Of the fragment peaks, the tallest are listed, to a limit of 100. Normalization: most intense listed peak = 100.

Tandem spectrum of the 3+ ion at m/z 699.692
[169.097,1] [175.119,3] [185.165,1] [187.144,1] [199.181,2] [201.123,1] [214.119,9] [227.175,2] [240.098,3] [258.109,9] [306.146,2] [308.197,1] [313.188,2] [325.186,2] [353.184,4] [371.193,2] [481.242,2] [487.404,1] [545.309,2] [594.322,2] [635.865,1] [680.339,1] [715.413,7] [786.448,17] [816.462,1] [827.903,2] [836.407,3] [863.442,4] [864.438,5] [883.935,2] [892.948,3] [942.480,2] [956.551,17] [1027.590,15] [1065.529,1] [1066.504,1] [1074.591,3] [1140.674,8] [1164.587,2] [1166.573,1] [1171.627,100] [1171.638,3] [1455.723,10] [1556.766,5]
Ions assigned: y1 at 175.12, y8 at 1065.53, y9 at 1164.59, y12 at 1455.72, y13 at 1556.77, y14^2 at 836.41, y15^2 at 892.95, y16^2 at 942.48, b2 at 214.12, b3 at 313.19, y15-H2O^2 at 883.94
Sequences that fit:
1. VNVIDTPGHVDFTIEVE[Carbamidomethyl]R	outside chance, 15%
2. VNVIDTPGHVDFTIE[Carbamidomethyl]VER	outside chance, 15%
3. VNVIDTPGHVD[Carbamidomethyl]FTIEVER	outside chance, 10%
Measured neutral mass: 2096.054 Da

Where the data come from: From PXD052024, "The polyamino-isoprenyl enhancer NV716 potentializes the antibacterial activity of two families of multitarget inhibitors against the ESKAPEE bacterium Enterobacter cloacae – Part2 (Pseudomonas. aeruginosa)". Taxonomy: Pseudomonas aeruginosa BWHPSA046. The sample: strain: PAO1; material: total cell lysate; extract: streptavidin enrichment of desthiobiotin-clicked proteins. The protein sample was treated with trypsin for digestion. Instrument = Q Exactive Plus. Fragment m/z values are singly charged equivalents where a charge could be assigned, and as recorded otherwise.